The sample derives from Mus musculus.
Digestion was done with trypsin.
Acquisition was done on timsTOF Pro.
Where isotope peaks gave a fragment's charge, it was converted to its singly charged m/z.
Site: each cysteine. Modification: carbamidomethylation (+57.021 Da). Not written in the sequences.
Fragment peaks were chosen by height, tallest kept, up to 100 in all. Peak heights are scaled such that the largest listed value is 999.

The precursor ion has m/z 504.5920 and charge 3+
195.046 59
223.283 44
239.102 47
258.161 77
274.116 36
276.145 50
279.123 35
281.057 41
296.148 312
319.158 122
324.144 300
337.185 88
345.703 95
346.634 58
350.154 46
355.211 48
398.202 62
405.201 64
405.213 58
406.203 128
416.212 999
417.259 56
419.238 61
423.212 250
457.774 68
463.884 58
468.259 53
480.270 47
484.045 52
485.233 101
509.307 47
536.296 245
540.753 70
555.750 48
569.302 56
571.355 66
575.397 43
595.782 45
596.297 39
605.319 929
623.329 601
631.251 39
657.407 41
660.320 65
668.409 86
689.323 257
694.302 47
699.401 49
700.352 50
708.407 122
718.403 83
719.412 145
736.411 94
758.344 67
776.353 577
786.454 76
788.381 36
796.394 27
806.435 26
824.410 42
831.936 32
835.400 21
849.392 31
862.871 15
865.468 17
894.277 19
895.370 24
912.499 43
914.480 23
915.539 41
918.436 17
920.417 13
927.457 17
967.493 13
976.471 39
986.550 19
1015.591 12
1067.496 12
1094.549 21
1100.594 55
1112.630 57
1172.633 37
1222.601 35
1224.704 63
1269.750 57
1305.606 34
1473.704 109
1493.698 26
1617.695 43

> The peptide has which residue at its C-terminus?
That is lysine (K).

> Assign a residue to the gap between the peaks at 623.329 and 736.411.
The separation is 113.082, consistent with leucine or isoleucine (L/I) at residue mass 113.084.

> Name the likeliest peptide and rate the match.
1) HWVLSISWSPDGK | firm

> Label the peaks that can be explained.
- 274.116: internal SW
- 296.148: a2
- 319.158: y3
- 324.144: b2
- 398.202: y4-H2O
- 405.201: b3-H2O
- 416.212: y4
- 423.212: b3
- 485.233: y5-H2O
- 536.296: b4
- 605.319: b5-H2O
- 623.329: b5
- 689.323: y6
- 718.403: b6-H2O
- 736.411: b6
- 758.344: y7-H2O
- 776.353: y7
- 976.471: y9

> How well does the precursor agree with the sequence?
By calculation the m/z is 504.5929, which means an error of -1.8 ppm.

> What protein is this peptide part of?
Notchless protein homolog 1 (Nle1, Q8VEJ4), residues 157 to 169.

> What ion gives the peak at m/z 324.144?
m/z 324.144 represents b2, namely the first 2 residues (HW), charge 1+.

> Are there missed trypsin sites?
No missed sites.